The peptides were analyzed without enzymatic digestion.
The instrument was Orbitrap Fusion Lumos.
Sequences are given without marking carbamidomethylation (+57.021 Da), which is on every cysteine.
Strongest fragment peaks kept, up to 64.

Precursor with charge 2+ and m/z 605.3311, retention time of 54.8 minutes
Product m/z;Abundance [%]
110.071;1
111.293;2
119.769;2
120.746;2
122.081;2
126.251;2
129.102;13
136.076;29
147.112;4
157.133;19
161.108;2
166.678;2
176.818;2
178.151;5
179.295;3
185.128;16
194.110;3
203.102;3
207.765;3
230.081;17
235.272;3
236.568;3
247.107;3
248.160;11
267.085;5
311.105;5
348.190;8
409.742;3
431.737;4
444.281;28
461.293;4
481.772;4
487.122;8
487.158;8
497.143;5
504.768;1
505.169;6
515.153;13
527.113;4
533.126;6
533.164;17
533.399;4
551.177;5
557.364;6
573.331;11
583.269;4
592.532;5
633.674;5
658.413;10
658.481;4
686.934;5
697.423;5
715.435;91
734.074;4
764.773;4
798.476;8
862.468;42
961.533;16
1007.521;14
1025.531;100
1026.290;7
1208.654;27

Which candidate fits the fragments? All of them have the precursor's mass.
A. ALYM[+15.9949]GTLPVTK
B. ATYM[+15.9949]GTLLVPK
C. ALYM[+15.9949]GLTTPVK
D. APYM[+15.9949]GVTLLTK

A; ALYM[+15.9949]GTLPVTK. Ion types: b and y; matched: 11 for A, 1 for B, 9 for C and 2 for D.

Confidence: 99%
Marked peaks:
129.102	y1-H2O
136.076	Y immonium
147.112	y1
157.133	a2
185.128	b2
248.160	y2
311.105	int(YM[+15.9949])
348.190	b3
431.737	y8²⁺
444.281	y4
557.364	y5
573.331	parent-CH4SO²⁺
658.413	y6
697.423	y7-H2O
715.435	y7
798.476	y8-CH4SO
862.468	y8
961.533	y9-CH4SO
1007.521	y9-H2O
1025.531	y9